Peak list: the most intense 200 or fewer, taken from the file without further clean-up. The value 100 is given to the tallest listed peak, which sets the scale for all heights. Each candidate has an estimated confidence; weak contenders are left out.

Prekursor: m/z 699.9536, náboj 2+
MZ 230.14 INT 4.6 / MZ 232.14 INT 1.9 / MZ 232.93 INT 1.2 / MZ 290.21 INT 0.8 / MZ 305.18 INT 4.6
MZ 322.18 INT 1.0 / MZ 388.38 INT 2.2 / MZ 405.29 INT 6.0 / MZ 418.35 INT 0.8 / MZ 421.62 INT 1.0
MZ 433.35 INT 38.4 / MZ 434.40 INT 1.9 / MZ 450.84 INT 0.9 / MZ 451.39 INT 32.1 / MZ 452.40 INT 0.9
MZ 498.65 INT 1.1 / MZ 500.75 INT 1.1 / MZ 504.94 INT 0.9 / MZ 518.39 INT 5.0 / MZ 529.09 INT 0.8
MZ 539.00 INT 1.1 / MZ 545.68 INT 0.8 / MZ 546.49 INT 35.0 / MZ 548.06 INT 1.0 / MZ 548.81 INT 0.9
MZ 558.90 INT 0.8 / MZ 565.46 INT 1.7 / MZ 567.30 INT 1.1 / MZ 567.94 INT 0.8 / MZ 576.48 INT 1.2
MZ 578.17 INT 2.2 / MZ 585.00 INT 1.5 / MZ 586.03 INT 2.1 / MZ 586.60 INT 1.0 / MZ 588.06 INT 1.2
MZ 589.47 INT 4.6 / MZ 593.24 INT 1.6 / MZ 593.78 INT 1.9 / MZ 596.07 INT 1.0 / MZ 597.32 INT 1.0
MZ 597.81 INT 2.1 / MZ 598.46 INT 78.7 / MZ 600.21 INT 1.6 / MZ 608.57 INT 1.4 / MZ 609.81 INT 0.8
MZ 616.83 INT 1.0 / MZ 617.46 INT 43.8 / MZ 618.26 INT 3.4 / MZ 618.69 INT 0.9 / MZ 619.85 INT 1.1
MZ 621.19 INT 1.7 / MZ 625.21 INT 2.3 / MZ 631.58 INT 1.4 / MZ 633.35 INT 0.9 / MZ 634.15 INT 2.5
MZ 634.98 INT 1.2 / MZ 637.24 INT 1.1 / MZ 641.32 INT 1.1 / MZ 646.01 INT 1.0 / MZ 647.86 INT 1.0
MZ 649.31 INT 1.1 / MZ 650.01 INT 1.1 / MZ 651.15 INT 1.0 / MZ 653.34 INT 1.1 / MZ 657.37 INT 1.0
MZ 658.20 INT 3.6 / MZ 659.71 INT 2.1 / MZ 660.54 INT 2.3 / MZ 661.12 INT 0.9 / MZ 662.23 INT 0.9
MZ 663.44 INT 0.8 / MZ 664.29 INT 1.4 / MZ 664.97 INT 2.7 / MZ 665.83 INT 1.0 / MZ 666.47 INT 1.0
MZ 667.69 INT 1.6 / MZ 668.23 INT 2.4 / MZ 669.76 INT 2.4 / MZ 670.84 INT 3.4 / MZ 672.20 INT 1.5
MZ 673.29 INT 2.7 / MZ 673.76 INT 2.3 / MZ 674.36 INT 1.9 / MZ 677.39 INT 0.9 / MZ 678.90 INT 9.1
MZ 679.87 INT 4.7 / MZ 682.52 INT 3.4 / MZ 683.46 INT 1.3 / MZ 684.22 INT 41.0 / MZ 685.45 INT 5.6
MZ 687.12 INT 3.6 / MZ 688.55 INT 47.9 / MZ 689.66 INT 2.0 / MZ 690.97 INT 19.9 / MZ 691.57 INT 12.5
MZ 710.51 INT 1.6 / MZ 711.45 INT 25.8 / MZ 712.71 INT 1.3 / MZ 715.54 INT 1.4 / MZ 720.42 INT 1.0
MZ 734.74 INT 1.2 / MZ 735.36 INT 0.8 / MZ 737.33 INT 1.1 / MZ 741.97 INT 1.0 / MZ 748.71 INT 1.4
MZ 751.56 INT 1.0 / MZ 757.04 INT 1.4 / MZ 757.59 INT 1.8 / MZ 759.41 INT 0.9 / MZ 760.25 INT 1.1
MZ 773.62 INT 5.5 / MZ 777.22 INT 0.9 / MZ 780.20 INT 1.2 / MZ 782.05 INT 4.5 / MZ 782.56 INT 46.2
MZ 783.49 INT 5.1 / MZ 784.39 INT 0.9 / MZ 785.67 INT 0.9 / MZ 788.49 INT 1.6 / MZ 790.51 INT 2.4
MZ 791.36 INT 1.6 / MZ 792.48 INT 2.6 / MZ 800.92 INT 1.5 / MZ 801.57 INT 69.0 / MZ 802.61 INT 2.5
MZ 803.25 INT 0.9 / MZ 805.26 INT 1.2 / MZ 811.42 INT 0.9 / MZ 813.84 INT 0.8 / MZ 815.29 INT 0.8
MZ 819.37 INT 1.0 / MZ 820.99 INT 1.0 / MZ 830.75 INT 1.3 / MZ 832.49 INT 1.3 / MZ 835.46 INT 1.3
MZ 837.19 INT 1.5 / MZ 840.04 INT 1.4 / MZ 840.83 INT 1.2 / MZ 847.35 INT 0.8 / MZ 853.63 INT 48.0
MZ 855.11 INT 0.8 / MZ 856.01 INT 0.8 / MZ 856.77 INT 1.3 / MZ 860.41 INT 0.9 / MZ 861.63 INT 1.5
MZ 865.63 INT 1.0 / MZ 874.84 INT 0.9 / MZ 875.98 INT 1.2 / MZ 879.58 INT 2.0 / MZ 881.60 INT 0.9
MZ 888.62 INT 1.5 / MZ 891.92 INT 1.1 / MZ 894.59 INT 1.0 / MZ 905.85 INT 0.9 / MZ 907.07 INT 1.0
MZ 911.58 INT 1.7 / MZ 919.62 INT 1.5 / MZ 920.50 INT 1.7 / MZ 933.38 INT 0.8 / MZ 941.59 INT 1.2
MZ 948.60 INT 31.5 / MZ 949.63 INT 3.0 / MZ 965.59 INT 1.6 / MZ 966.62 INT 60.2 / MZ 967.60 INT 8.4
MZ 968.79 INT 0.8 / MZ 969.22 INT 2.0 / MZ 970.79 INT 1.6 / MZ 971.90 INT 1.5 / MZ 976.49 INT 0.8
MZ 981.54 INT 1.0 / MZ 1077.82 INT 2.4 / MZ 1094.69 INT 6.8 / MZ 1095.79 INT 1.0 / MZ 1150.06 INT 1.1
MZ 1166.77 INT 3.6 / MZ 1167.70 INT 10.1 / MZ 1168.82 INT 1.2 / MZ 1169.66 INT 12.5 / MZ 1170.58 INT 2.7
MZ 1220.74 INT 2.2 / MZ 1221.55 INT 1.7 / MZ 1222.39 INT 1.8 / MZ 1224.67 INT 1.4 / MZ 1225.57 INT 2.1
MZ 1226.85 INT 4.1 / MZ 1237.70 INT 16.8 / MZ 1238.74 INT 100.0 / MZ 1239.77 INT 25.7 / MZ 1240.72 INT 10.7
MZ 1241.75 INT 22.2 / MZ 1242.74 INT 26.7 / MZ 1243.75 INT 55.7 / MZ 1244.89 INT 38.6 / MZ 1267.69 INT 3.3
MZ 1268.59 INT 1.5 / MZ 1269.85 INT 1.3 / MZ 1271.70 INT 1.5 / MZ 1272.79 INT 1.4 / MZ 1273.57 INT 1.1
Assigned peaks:
mz,ion
451.39,y1 +K[+304.2071]
598.46,y2 +F
711.45,y3 +I
782.56,y4 +A
853.63,y5 +A
966.62,y6 +L
433.35,b1 +[+304.2071]-Q
546.49,b2 +L
617.46,b3 +A
688.55,b4 +A
801.57,b5 +I
948.60,b6 +F
405.29,a1
518.39,a2
589.47,a3
660.54,a4
773.62,a5
690.97,precursor-H2O 2+
434.40,b1 isotope
452.40,y1 isotope
689.66,b4 isotope
802.61,b5 isotope
967.60,y6 isotope
Candidate: [+304.2071]-QLAAIFK[+304.2071]
Match confidence: 99%
Elemental formula: C54[13C]14H113N11[15N]4O15
Intensity explained: 49%
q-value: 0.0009
Protein match: Matrix-remodeling-associated protein 7 (Mxra7, Q9CZH7)
Species: Mus musculus
Neutral mass: 1397.893 Da
Specificity: one end was not made by the enzyme

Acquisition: The analysed material came from Mus musculus. Proteomics part of a multi-omics study of retinal aging across nine genetically diverse mouse strains (C57BL/6J, 129S1/SvImJ, NZO/HlLtJ, WSB/EiJ, CAST/EiJ, PWK/PhJ, NOD/ShiLtJ, A/J, BALB/cJ) at 4, 12 and 18+ months in both sexes. Retinal samples were randomized into TMTpro 16-plex multiplexes with a pooled carrier channel, so each run mixes strains and ages. Sample details: material: retina; mixed conditions: nine mouse strains at 4, 12 and 18 months, both sexes, plus pooled carrier channel. Enzyme: trypsin. MS/MS on Orbitrap Eclipse, fragmentation by CID. Expect fragment mass errors of up to 0.5 m/z.